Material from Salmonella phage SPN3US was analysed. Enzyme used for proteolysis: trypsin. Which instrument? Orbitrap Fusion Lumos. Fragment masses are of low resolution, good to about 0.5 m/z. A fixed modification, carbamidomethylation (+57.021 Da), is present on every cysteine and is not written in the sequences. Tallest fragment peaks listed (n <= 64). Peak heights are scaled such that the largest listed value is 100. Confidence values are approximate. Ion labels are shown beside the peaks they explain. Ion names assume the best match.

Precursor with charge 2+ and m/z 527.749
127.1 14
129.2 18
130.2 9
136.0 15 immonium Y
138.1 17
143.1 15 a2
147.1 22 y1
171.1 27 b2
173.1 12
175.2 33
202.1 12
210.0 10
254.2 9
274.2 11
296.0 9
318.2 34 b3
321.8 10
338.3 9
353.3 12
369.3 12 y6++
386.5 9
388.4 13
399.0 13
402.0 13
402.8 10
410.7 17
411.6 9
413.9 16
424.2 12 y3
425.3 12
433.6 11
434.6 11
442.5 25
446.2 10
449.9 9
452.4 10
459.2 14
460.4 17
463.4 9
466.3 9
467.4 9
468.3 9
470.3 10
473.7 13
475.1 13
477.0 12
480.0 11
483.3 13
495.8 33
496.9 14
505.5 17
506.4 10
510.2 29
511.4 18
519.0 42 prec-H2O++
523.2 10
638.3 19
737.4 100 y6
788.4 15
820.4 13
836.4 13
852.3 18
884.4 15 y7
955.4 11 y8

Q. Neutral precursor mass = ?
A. Evaluating 2 × (m/z − 1.00728) gives 1053.483 Da.

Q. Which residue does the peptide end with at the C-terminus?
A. Lysine, written K.

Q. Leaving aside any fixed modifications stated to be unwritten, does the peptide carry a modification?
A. Yes. Modification entry: oxidation on M3.

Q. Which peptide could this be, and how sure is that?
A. VAM(ox)PSEYNK
Reliability: 99%
Other possibilities: none close

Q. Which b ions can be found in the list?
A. b2 and b3.

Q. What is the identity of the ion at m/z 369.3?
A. At m/z 369.3: y6++, corresponding to the last 6 residues (PSEYNK), charge 2+.

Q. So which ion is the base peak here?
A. That peak, m/z 737.4, is y6: the last 6 residues (PSEYNK), charge 1+.

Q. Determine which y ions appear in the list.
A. y1, y3, y6, y7 and y8.